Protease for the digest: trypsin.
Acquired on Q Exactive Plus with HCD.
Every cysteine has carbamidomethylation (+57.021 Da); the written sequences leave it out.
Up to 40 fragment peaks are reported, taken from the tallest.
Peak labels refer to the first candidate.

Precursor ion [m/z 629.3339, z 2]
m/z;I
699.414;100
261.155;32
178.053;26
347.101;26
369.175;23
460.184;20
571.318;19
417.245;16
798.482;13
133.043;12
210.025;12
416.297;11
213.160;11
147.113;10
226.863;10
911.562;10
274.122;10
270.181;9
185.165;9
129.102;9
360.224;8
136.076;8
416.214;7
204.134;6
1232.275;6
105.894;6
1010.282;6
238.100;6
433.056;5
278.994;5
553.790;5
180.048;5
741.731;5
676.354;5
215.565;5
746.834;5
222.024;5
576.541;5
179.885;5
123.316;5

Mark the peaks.
147.113 [y1 +K]; 416.297 [y3 +IR]; 699.414 [y6 +PGE]; 798.482 [y7 +V]; 911.562 [y8 +L]; 347.101 [b3 +ADC]; 460.184 [b4 +L]; 129.102 [y1-H2O]; 133.043 [imm C(cam)]

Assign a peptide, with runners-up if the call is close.
ADCLVPGEIRK
Probability: 99%
Next best: -

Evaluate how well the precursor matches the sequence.
theoretical_mz=629.3346; error=-1.2 ppm.